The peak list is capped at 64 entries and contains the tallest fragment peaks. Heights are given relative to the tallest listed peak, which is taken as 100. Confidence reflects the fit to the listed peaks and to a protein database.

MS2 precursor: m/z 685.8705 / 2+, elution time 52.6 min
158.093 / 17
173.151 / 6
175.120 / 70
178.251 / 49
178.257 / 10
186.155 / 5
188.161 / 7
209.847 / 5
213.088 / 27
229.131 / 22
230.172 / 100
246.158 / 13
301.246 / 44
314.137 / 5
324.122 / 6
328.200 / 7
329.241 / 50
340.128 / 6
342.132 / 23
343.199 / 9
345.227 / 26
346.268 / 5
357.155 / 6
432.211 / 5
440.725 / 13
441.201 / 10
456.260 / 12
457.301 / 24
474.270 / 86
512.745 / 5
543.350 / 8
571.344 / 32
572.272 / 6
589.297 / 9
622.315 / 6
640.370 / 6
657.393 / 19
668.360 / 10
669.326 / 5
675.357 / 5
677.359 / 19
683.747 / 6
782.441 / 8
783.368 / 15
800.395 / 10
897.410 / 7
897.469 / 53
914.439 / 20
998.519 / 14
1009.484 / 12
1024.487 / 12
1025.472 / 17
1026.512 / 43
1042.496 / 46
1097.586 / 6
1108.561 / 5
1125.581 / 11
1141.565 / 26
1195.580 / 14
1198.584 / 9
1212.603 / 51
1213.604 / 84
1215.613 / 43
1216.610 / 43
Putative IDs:
1) [+229.1629]-VQNNPDEVAR (99%)
Modifications: a TMT 6/10/11-plex tag on the N-terminus | Molecular formula: C54[13C]4H96N17[15N]O20 | Calculated monoisotopic mass: 1369.7153 Da | Precursor mass error: +8.1 ppm | Matched intensity: 68% | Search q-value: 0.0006 | Protein's organism: Desulfitobacterium hafniense | Neutral mass: 1369.726 Da | Specificity: one end was not made by the enzyme
Annotation:
158.093 → y1-NH3+
175.120 → y1+
213.088 → int(PD)
229.131 → y2-NH3+
230.172 → cleaved tag
246.158 → y2+
301.246 → a1+
324.122 → int(PDE-H2O)
328.200 → y3-NH3+
329.241 → b1+
342.132 → int(PDE)
345.227 → y3+
357.155 → int(QNN)
441.201 → int(PDEV)
456.260 → y4-H2O+
457.301 → b2+
474.270 → y4+
512.745 → y9-H2O++
543.350 → a3+
571.344 → b3+
572.272 → y5-NH3+
589.297 → y5+
668.360 → b4-NH3+
669.326 → y6-NH3+
677.359 → precursor-NH3++
782.441 → b5+
783.368 → y7-NH3+
800.395 → y7+
897.410 → y8-NH3+
897.469 → b6+
914.439 → y8+
998.519 → a7+
1009.484 → b7-NH3+
1024.487 → y9-H2O+
1025.472 → y9-NH3+
1026.512 → b7+
1042.496 → y9+
1097.586 → a8+
1108.561 → b8-NH3+
1125.581 → b8+

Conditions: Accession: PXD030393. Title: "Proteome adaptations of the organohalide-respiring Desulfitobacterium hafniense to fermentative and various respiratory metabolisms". Source species: Desulfitobacterium hafniense DCB-2. Recorded for this sample: strain: DCB-2; material: cells; extract: OFF-Gel peptide fraction; fraction: 01. Cleaved with trypsin. The peptide ions were fragmented by HCD; the mass spectrometer was Orbitrap Fusion Lumos.